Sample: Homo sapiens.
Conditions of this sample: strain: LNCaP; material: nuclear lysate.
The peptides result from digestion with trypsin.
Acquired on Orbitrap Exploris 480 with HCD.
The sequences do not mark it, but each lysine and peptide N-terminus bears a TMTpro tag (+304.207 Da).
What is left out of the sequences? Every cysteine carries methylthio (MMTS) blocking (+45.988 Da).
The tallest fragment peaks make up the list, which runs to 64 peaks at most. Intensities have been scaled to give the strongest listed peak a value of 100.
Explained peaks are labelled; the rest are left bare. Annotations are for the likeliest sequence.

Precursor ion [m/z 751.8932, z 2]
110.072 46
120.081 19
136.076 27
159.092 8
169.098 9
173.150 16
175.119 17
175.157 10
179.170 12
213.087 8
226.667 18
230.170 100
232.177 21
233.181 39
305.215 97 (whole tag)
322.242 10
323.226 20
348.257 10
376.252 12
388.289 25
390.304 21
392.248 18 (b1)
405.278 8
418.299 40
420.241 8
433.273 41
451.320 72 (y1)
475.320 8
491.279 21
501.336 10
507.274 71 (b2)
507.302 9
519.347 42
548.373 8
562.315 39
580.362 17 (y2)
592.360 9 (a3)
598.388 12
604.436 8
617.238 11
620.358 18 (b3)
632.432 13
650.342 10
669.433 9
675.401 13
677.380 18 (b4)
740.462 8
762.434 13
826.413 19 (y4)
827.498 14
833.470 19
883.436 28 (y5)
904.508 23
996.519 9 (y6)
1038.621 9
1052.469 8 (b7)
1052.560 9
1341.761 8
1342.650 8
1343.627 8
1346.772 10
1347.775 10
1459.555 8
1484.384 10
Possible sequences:
  SDLGPCEK (99%)
Intensity explained: 30%
Bonds covered: 6 of 7
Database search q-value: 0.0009
Protein: Luc7-like protein 3 (LUC7L3, O95232)
Precursor neutral mass: 1501.772 Da
Residues whose order the peaks leave open: P5-C6